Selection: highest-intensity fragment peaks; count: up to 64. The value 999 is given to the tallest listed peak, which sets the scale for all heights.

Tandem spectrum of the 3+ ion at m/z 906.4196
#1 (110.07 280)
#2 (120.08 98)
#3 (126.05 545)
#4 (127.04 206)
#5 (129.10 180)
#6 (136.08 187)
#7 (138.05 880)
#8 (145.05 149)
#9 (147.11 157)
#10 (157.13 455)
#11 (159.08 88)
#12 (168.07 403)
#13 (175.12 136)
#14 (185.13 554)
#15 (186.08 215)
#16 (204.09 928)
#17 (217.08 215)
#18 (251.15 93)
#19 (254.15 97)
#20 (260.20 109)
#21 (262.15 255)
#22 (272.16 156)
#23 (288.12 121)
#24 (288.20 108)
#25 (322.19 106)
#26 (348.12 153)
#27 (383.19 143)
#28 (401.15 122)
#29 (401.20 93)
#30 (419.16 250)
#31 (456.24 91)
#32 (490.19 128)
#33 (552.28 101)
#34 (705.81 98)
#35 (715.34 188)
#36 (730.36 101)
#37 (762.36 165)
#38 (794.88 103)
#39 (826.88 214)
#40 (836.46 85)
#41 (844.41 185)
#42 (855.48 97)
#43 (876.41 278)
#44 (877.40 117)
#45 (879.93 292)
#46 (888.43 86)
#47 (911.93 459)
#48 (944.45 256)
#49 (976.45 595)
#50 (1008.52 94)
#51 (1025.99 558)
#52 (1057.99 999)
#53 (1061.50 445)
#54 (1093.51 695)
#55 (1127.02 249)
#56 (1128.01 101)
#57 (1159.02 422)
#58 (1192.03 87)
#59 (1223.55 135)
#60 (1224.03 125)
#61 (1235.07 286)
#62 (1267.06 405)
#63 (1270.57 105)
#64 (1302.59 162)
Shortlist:
- IASEMAYEAVELTAAEM[Oxidation]RGTGEESR	confident, 99%
Molecular formula: C111H181N31O44S2 | Bonds covered: 14 of 24 | Protein: A-kinase anchor protein 4 (AKAP4, Q5JQC9) | Order taken from the database: T13-E23
Identified fragments:
mz,ion
136.08,Y immonium
157.13,a2
159.08,int(AS)
175.12,y1
185.13,b2
217.08,int(SE)
254.15,b3-H2O
262.15,y2
272.16,b3
288.12,int(ASE)
348.12,int(SEM)
383.19,b4-H2O
401.20,b4
419.16,int(ASEM)
705.81,y13^2+
730.36,y14-CH4SO^2+
762.36,y14^2+
794.88,y15-CH4SO^2+
826.88,y15^2+
844.41,y16-CH4SO^2+
876.41,y16^2+
879.93,y17-CH4SO^2+
911.93,y17^2+
944.45,y18-CH4SO^2+
976.45,y18^2+
1025.99,y19-CH4SO^2+
1057.99,y19^2+
1061.50,y20-CH4SO^2+
1093.51,y20^2+
1127.02,y21-CH4SO^2+
1159.02,y21^2+
1223.55,y22^2+
1267.06,y23^2+
1302.59,y24^2+

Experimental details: Taxon: Homo sapiens. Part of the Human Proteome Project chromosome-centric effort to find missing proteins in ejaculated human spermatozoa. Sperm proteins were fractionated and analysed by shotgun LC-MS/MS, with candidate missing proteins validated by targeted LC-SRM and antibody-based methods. Cleavage enzyme: trypsin. Fragment ions were generated by HCD.